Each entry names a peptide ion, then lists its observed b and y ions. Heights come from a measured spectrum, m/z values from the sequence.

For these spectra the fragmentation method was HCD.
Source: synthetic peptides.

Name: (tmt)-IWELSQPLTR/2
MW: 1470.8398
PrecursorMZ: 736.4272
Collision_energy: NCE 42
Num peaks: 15
175.119 87 y1
276.167 16 y2
343.254 100 b1
389.251 3 y3
486.303 36 y4
529.334 24 b2
614.362 5 y5
658.376 54 b3
701.394 11 y6
771.460 21 b4
814.478 22 y7
858.492 15 b5
943.521 11 y8
986.551 12 b6
1129.600 27 y9

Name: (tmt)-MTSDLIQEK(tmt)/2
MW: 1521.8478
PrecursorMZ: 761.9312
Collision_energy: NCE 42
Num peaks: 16
361.211 38 b1
376.276 43 y1
462.258 15 b2
505.318 20 y2
549.290 8 b3
633.377 21 y3
664.317 100 b4
746.461 9 y4
777.401 31 b5
859.545 6 y5
890.485 12 b6
974.572 2 y6
1018.544 4 b7
1061.604 2 y7
1147.587 1 b8
1162.652 2 y8

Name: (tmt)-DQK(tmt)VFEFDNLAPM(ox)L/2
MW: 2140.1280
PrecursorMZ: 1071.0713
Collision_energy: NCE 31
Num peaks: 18
279.137 12 y2
345.197 19 b1
376.190 100 y3
447.227 39 y4
676.884 4 b7^2+
734.398 36 b8^2+
791.419 77 b9^2+
830.514 6 b3
847.961 69 b10^2+
883.480 75 b11^2+
929.582 10 b4
1076.651 4 b5
1205.693 5 b6
1352.761 5 b7
1467.788 11 b8
1581.831 10 b9
1694.915 12 b10
1765.953 15 b11

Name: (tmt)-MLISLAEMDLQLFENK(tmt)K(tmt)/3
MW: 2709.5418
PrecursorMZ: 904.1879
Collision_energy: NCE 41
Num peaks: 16
361.211 100 b1
376.276 55 y1
424.292 25 y3^2+
474.295 89 b2
587.379 57 b3
674.411 76 b4
739.461 14 y8^2+
787.495 38 b5
847.577 26 y3
858.532 51 b6
976.619 21 y4
987.575 41 b7
1123.688 32 y5
1233.642 40 b9
1236.772 16 y6
1364.830 17 y7

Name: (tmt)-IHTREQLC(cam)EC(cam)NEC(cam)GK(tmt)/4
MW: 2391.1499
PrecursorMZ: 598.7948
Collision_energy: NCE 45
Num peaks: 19
240.660 4 b2^2+
291.184 1 b3^2+
297.168 3 y3^2+
332.193 6 b6^3+
343.254 15 b1
369.235 4 b4^2+
376.276 38 y1
433.297 100 y2
433.756 11 b5^2+
480.313 7 b2
497.785 44 b6^2+
554.327 22 b7^2+
593.328 41 y3
634.343 23 b8^2+
698.864 15 b9^2+
722.370 7 y4
778.879 2 b10^2+
835.901 4 b11^2+
836.413 7 y5

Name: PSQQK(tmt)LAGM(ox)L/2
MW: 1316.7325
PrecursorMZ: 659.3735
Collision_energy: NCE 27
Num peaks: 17
279.137 26 y2
313.151 17 b3
336.159 45 y3
399.737 24 b5^2+
407.196 18 y4
441.209 10 b4
456.279 45 b6^2+
491.798 100 b7^2+
567.331 21 y8^2+
593.826 93 b9^2+
610.847 25 y9^2+
798.467 38 b5
877.538 22 y6
911.551 41 b6
982.588 47 b7
1005.596 21 y7
1039.610 11 b8